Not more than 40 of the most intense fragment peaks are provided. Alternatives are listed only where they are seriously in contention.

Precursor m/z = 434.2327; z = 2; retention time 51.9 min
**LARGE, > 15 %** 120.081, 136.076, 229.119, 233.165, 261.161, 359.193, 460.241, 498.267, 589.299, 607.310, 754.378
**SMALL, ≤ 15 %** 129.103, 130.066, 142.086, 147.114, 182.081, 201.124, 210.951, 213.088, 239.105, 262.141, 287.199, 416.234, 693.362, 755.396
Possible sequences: {"LFFTPDK": "confident"}
Formula: C43H62N8O11
Mass error: -3.4 ppm
Bonds covered: 6 of 6
Protein match: Defective in cullin neddylation protein (AO090102000112, Q2UB47)
Order not fixed by the main ion series: none
Assigned peaks:
Imm-F	120.081
y1-H2O	129.103
y1	147.114
internal-PD	213.088
a2	233.165
b2	261.161
y2	262.141
y3	359.193
y4	460.241
y5-H2O	589.299
y5	607.310
y6	754.378

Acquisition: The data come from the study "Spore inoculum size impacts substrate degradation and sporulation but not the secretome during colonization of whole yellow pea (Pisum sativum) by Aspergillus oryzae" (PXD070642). Organisms in this study: Lathyrus oleraceus and Aspergillus oryzae RIB40. Digestion was done with trypsin. Spectra were acquired on Orbitrap Exploris 480.